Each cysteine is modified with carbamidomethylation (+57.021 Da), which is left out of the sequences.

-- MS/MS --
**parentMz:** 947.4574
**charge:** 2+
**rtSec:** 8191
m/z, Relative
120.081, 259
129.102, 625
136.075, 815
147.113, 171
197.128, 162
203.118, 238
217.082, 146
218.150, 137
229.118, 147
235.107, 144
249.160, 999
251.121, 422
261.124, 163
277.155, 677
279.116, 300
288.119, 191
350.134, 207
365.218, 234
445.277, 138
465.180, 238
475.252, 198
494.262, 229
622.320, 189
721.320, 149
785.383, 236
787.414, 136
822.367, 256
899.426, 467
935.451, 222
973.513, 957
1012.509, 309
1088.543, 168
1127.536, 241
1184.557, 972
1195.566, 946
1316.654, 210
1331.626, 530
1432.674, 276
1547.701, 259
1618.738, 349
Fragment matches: 147.113 (y1), 445.277 (y3), 973.513 (y8), 1088.543 (y9), 1316.654 (y11), 279.116 (b2), 465.180 (b4), 129.102 (y1-H2O), 251.121 (a2), 120.081 (imm. F)
Likeliest peptide: FMADIDLDPGCTLNK[+56.0262]K [low]

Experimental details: Organisms in this study: Escherichia coli and Homo sapiens. Experimental condition: strain: A549; material: cells; treatment: no fixation; dose: 1 mM labeling reagent; time: 30 min labeling; medium: Ham's F-12K with 10% FBS. Digested with trypsin. Tandem mass spectra were obtained on Orbitrap Eclipse by means of HCD fragmentation.